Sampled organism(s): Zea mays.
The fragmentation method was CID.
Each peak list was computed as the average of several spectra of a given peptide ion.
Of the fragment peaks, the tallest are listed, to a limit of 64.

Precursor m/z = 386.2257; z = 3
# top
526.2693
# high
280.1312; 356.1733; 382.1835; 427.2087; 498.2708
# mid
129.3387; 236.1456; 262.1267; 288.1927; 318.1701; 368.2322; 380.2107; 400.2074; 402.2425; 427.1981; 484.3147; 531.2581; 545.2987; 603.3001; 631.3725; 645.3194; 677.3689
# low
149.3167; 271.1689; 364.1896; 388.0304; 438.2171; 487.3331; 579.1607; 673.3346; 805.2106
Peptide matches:
* AAHFVFVPLR (0.99)
Calculated monoisotopic mass: 1155.6553 Da
Intensity explained: 57%
Cleavages seen: 5 of 9
Assignments: b3-H2O = 262.13; y2-NH3 = 271.17; b3 = 280.13; y2 = 288.19; y3-NH3 = 368.23; precursor-H2O+++ = 380.21; b4 = 427.21; y4 = 484.31; a5 = 498.27; b5 = 526.27; int. HFVF = 531.26; y5 = 631.37; b6 = 673.33